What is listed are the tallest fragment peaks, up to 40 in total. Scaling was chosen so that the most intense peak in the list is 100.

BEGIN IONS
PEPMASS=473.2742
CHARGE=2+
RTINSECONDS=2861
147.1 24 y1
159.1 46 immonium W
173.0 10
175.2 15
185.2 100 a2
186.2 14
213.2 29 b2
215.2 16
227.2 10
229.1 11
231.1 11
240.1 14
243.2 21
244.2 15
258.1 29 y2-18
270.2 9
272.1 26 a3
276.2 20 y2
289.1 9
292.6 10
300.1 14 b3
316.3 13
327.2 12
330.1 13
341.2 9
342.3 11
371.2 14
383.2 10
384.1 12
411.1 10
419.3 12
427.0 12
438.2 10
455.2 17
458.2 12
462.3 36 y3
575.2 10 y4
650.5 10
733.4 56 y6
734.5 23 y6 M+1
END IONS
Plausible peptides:
#1 IVSALWEK: very strong, 99%
Formula: C45H72N10O12
Monoisotopic mass: 944.5331 Da
Error: +0.8 ppm
Explained intensity: 55%
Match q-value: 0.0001
From protein: Nesprin-2 (SYNE2, Q8WXH0)
Protein positions: 3442-3449
Neutral mass: 944.534 Da
Residues the ladder does not order: I1-V2

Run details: The sample was obtained from Homo sapiens. The sample: strain: iPSC-derived neural progenitor line GM8330-8; material: nuclear fraction; treatment: CHD8 immunoprecipitation (antibody NB100-60418, C-terminal); extract: co-immunoprecipitate, in-gel trypsin digest. Proteolysis was carried out with trypsin. Acquisition details: instrument Orbitrap Fusion, fragmentation HCD. Fragment m/z values are accurate only to about 0.5.